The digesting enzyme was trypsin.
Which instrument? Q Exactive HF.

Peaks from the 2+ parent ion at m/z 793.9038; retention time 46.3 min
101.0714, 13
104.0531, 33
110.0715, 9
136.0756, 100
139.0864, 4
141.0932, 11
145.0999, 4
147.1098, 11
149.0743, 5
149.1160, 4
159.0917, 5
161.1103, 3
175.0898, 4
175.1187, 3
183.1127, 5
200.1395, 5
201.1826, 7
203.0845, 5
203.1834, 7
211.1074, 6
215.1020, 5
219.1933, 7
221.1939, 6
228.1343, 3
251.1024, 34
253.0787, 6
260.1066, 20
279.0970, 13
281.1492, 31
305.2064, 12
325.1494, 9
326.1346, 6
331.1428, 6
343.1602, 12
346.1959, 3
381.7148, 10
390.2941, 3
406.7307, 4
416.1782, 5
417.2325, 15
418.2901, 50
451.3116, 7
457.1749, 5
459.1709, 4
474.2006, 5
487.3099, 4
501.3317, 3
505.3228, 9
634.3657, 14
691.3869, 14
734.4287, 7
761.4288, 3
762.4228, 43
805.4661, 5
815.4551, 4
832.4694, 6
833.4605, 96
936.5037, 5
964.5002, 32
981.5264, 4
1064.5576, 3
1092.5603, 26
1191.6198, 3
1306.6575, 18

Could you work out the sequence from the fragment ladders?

Taking the precursor at m/z 793.9038 with its charge of 2+, we get a neutral mass of 1585.793 Da.

b-ion series, N-terminus onward, starting at 1.007 (a proton):
b1 418.2901: +417.2828 = L/I with the terminal +304.21
b2 505.3228: +87.0327 = S
b3 634.3657: +129.0429 = E
b4 691.3869: +57.0212 = G
b5 762.4228: +71.0359 = A
b6 833.4605: +71.0377 = A
b7 964.5002: +131.0397 = M
b8 1092.5603: +128.0601 = Q
b9 1191.6198: +99.0595 = V
b10 1306.6575: +115.0377 = D
Gap from the last b ion to MH+ - H2O: 262.13 = a gap that may be V + Y (this step gives no order)

That gives [+304.2054]-LSEGAAMQVD<262.13>; these steps do not settle the rest. I and L are not distinguished.

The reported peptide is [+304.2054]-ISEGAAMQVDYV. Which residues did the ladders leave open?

262.13 = YV (calculated 262.132)
Its calculated mass is 1585.796 Da, and the precursor gives 1585.793.

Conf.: very high
Fragment assignments: 101.0714 Imm-Q, 104.0531 Imm-M, 136.0756 Imm-Y, 175.0898 internal-AM-CO, 200.1395 internal-QV-CO, 203.0845 internal-AM, 215.1020 internal-VD, 228.1343 internal-QV, 251.1024 internal-DY-CO, 260.1066 internal-MQ, 279.0970 internal-DY, 281.1492 y2, 331.1428 internal-AMQ, 343.1602 internal-QVD, 390.2941 a1, 418.2901 b1, 474.2006 internal-MQVD, 487.3099 b2-H2O, 505.3228 b2, 634.3657 b3, 691.3869 b4, 734.4287 a5, 762.4228 b5, 805.4661 a6, 815.4551 b6-H2O, 833.4605 b6, 936.5037 a7, 964.5002 b7, 1064.5576 a8, 1092.5603 b8, 1191.6198 b9, 1306.6575 b10